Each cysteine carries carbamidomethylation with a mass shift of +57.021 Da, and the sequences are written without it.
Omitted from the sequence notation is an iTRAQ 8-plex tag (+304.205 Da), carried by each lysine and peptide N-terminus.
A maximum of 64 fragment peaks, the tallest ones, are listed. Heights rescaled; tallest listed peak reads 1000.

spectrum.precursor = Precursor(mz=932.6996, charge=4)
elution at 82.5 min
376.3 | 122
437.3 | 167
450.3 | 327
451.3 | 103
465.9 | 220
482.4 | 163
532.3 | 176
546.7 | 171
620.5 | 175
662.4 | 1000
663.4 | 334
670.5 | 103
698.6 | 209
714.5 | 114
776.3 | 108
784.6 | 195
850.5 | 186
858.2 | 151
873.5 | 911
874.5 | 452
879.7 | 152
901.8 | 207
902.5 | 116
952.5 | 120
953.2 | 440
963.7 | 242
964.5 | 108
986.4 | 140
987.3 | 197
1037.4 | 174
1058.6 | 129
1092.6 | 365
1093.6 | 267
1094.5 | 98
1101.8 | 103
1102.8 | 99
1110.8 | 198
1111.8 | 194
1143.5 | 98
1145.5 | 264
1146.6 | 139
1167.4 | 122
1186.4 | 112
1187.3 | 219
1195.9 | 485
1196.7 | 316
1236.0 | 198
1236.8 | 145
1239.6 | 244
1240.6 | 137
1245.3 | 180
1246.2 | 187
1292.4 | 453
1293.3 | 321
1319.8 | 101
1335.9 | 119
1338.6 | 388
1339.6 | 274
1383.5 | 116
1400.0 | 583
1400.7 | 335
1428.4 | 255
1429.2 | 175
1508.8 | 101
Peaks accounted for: 450.3 -> y3; 662.4 -> y5; 776.3 -> y6; 873.5 -> y7; 437.3 -> y7++; 465.9 -> y8++; 1058.6 -> y9; 1145.5 -> y10; 784.6 -> y14++; 858.2 -> y15++; 901.8 -> y16++; 1110.8 -> y20++; 1167.4 -> y21++; 1195.9 -> y22++; 1245.3 -> y23++; 879.7 -> y24+++; 1383.5 -> y25++; 376.3 -> b1; 850.5 -> b5; 1092.6 -> b7; 1239.6 -> b8; 1338.6 -> b9; 1508.8 -> b11; 1292.4 -> b21++; 1335.9 -> b22++; 1400.0 -> b23++; 1428.4 -> b24++; 620.5 -> y17+++ or b8++; 451.3 -> y3 13C; 663.4 -> y5 13C; 874.5 -> y7 13C; 1093.6 -> b7 13C; 1146.6 -> y10 13C; 1240.6 -> b8 13C; 1339.6 -> b9 13C
Peptide: ASCP(ox)NLEFVGLM(ox)TIGSFGHDLSQGPNPDFQR [70%]; something else [30%]

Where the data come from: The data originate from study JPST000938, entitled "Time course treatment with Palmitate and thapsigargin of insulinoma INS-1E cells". Origin (species): Rattus rattus. The sample: material: INS-1E insulinoma cells; strain: INS-1E. Digestion protease: trypsin. Fragmentation was carried out by CID, with LTQ Orbitrap Velos as the instrument. Fragment tolerance: 0.5 m/z.